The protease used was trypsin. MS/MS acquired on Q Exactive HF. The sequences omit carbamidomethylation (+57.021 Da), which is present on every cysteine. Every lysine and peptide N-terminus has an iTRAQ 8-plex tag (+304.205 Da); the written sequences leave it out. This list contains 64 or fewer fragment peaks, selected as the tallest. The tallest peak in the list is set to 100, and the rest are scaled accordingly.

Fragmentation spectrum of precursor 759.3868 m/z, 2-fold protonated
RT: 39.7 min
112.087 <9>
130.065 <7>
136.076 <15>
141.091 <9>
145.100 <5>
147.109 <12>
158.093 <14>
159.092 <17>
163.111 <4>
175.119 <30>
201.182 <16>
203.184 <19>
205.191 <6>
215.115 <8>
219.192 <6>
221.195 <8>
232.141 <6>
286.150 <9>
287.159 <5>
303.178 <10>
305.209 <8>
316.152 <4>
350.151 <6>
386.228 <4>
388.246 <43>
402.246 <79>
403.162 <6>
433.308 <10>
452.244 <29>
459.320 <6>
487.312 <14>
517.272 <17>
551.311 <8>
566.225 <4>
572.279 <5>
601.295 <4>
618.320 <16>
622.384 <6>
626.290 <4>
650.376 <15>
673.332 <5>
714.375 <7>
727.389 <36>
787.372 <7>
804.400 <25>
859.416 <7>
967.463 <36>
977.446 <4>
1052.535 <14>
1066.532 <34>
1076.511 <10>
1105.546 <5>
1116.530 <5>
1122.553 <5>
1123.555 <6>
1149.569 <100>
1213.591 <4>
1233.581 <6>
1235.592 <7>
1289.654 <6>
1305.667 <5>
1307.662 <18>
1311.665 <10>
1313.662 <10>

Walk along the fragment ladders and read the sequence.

The neutral mass is 1516.759 Da for the 2+ precursor at m/z 759.3868.

y ladder, starting at 19.018 for water plus a proton, read from the C-terminus:
y1 175.119: +156.101 = R
y2 232.141: +57.022 = G
y3 303.178: +71.037 = A
y4 402.246: +99.068 = V
y5 517.272: +115.026 = D
y6 618.320: +101.048 = T
y7 804.400: +186.080 = W
y8 967.463: +163.063 = Y
y9 1066.532: +99.069 = V
From the last y ion to the intact peptide (MH+): 451.23 = M(+15.99) with the terminal +304.21

Here is the b series, read from the N-terminus and starting from a proton (1.007):
b1 452.244: +451.237 = M(+15.99) with the terminal +304.21
b2 551.311: +99.067 = V
b3 714.375: +163.064 = Y
b ion 1116.530: +402.155 = an unassigned stretch

So the match is M[Oxidation]VYWTDVAGR, and its mass works out to 1516.765 Da.

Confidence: confident
What each peak is: 112.087 R-NH3 immonium | 136.076 Y immonium | 158.093 y1-NH3 | 159.092 W immonium | 175.119 y1 | 215.115 y2-NH3 | 232.141 y2 | 286.150 y3-NH3 | 303.178 y3 | 316.152 int(TDV) | 350.151 int(YW) | 402.246 y4 | 403.162 int(WTD) | 452.244 b1 | 517.272 y5 | 551.311 b2 | 566.225 int(YWTD) | 601.295 y6-NH3 | 618.320 y6 | 714.375 b3 | 727.389 prec-CH4SO²⁺ | 787.372 y7-NH3 | 804.400 y7 | 967.463 y8 | 1052.535 b6-CH4SO | 1066.532 y9 | 1116.530 b6